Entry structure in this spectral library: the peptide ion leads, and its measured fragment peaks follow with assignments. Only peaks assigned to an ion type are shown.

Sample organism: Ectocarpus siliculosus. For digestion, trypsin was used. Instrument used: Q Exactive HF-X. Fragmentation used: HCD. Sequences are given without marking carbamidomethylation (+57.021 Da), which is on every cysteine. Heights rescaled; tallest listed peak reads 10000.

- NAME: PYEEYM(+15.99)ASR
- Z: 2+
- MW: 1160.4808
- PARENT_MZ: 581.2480
m/z,Abund,annotation
84.045,106,imm E-H2O
102.055,229,imm E
104.053,237,imm M
136.076,2147,imm Y
158.092,149,y1-NH3
175.119,761,y1
233.128,10000,a2
245.126,185,y2-NH3
259.092,164,int(EE)
261.123,3442,b2
262.152,275,y2
265.118,461,int(YE-CO)
293.113,558,int(YE)
316.164,131,y3-NH3
333.187,557,y3
362.170,155,a3
390.165,1050,b3
416.224,384,y4-CH4SO
422.154,254,int(YEE)
480.222,416,y4
519.207,402,b4
549.247,720,precursor-CH4SO++
579.288,841,y5-CH4SO
643.285,860,y5
708.330,991,y6-CH4SO
772.328,1060,y6
837.372,2695,y7-CH4SO
883.359,237,y7-H2O
901.370,2249,y7
1000.435,1755,y8-CH4SO
1064.432,1362,y8
Match confidence: 99%